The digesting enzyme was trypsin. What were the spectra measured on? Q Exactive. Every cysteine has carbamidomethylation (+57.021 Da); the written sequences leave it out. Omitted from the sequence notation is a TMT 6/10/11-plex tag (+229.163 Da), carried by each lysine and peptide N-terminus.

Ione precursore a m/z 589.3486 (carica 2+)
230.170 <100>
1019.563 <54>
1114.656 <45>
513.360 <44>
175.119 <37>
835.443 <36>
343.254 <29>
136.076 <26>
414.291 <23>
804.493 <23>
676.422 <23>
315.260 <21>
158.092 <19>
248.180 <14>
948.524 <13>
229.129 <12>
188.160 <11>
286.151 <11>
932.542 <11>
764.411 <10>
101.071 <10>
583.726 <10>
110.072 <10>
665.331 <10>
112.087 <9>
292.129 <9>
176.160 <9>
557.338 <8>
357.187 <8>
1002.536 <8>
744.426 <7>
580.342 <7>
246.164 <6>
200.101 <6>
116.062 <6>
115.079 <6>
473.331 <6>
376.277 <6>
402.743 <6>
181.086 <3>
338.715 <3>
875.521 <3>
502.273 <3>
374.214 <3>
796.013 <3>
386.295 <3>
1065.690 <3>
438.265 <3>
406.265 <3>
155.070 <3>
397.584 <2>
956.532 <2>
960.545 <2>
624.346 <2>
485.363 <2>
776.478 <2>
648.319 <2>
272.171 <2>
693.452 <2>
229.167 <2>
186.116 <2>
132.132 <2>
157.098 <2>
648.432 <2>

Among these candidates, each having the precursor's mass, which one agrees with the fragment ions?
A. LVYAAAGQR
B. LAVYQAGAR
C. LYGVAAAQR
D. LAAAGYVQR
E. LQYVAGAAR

B
Matched b and y ion counts: 6 for A, 12 for B, 6 for C, 6 for D and 6 for E.

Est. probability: 99%
Fragment assignments:
101.071: immonium Q
112.087: immonium R-NH3
136.076: immonium Y
158.092: y1-NH3
175.119: y1
200.101: int QA
229.129: y2-NH3
230.170: whole tag
286.151: y3-NH3
292.129: int YQ
315.260: a1
343.254: b1
357.187: y4-NH3
374.214: y4
386.295: a2
414.291: b2
485.363: a3
502.273: y5
513.360: b3
580.342: prec-H2O++
648.432: a4
665.331: y6
676.422: b4
764.411: y7
835.443: y8
875.521: b6
932.542: b7